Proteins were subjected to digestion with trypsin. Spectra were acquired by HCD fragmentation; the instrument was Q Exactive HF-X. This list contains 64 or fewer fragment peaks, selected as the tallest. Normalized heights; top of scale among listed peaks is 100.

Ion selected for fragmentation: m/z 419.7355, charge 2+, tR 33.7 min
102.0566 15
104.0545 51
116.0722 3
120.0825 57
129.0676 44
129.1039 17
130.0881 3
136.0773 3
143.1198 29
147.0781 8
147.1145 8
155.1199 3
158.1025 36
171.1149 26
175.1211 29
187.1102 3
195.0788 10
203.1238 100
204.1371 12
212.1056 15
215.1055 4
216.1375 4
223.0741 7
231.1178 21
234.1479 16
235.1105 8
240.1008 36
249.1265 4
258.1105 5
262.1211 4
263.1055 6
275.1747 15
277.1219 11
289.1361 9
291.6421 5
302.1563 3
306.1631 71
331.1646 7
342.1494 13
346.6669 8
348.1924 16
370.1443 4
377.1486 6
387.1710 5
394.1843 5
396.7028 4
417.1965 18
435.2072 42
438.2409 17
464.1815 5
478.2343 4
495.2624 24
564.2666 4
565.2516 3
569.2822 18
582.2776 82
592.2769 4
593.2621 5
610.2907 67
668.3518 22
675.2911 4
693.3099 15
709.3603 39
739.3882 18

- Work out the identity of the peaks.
  y1 +K: 147.1145
y2 +G: 204.1371
y3 +A: 275.1747
y4 +Y: 438.2409
y5 +M: 569.2822
y6 +V: 668.3518
y7 +A: 739.3882
b2 +VA: 171.1149
y1-18: 129.1039
y1-17: 130.0881
y2-17: 187.1102
a2: 143.1198
M immonium: 104.0545
Y immonium: 136.0773

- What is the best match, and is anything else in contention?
  VAVMYAGK (99%)
Apparently also in the isolation window: MVDFNSK/2 at m/z 420.71, with b2 231.1178, y2 234.1479, y3 348.1924, y4 495.2624, y5 610.2907, y6 709.3603